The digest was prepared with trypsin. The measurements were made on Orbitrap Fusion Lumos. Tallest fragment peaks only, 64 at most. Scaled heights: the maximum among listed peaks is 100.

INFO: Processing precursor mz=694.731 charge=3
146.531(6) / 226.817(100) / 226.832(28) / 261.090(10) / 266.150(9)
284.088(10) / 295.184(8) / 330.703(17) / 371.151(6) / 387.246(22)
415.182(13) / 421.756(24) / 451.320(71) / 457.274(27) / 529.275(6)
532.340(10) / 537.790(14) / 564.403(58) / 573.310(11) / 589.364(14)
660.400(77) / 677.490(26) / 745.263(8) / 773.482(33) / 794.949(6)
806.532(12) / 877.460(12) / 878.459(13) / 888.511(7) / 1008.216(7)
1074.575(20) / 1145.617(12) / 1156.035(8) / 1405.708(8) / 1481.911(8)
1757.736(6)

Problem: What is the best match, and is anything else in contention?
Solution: [TMTpro]-NIGAIS[Formyl]ADAMEILK[TMTpro]
Estimated confidence: highly likely
Other candidates: none in contention

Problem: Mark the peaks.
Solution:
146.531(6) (unassigned) / 226.817(100) (unassigned) / 226.832(28) (unassigned) / 261.090(10) (internal ME) / 266.150(9) (unassigned)
284.088(10) (unassigned) / 295.184(8) (unassigned) / 330.703(17) (unassigned) / 371.151(6) (unassigned) / 387.246(22) (unassigned)
415.182(13) (internal IS[Formyl]AD) / 421.756(24) (unassigned) / 451.320(71) (y1+) / 457.274(27) (unassigned) / 529.275(6) (unassigned)
532.340(10) (b2+) / 537.790(14) (unassigned) / 564.403(58) (y2+) / 573.310(11) (unassigned) / 589.364(14) (b3+)
660.400(77) (b4+) / 677.490(26) (y3+) / 745.263(8) (unassigned) / 773.482(33) (b5+) / 794.949(6) (unassigned)
806.532(12) (y4+) / 877.460(12) (unassigned) / 878.459(13) (unassigned) / 888.511(7) (b6+) / 1008.216(7) (unassigned)
1074.575(20) (b8+) / 1145.617(12) (b9+) / 1156.035(8) (unassigned) / 1405.708(8) (b11+) / 1481.911(8) (unassigned)
1757.736(6) (unassigned)